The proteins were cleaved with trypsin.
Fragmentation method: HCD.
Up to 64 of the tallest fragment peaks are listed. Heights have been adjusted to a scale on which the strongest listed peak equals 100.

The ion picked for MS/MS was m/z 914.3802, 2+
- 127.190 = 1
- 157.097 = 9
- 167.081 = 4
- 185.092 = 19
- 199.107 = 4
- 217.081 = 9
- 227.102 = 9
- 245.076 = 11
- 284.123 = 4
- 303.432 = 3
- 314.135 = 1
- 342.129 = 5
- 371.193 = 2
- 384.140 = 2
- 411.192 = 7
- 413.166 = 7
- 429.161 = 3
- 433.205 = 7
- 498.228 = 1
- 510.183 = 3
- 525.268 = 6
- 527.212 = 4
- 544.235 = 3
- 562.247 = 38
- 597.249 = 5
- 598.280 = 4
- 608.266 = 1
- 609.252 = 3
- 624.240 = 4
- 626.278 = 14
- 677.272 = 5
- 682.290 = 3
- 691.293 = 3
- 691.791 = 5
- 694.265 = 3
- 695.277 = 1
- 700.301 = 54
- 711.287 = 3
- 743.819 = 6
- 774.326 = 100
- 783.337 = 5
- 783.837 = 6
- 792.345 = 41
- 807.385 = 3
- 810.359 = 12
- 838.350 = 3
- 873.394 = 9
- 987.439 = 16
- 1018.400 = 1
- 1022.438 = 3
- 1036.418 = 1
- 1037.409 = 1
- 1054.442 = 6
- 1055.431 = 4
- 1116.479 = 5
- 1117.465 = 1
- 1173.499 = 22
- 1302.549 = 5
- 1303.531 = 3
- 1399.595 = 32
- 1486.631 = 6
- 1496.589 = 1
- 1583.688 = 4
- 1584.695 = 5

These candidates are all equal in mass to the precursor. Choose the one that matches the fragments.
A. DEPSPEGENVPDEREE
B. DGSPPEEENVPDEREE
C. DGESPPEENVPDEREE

A
Count the b and y ions that match: 18 for A, 8 for B and 8 for C.

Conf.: very high, 99%
Peak identities: y6 (774.326), y12²⁺ (700.301), y14²⁺ (792.345), y4 (562.247), y12 (1399.595), y10 (1173.499), internal-PS (185.092), y8 (987.439), internal-PEGENV (626.278), b2 (245.076), internal-EP (227.102), y7 (873.394), internal-PS-CO (157.097), a2 (217.081), internal-PEGE (413.166), y3 (433.205), y13 (1486.631), y13²⁺ (743.819), y14-NH3²⁺ (783.837), y11 (1302.549), b3 (342.129), y14-H2O²⁺ (783.337), y12-NH3²⁺ (691.791), internal-PSPEGE (597.249), y14 13C (1584.695), y9 (1116.479), y5 (677.272), internal-PEGEN (527.212), internal-EP-CO (199.107), y14 (1583.688), internal-PEG (284.123), internal-PS-H2O (167.081), b4 (429.161), y12-H2O²⁺ (691.293), y4-H2O (544.235), b7-H2O (694.265), a3 (314.135), b10-H2O (1036.418), b10-NH3 (1037.409), internal-PDER (498.228)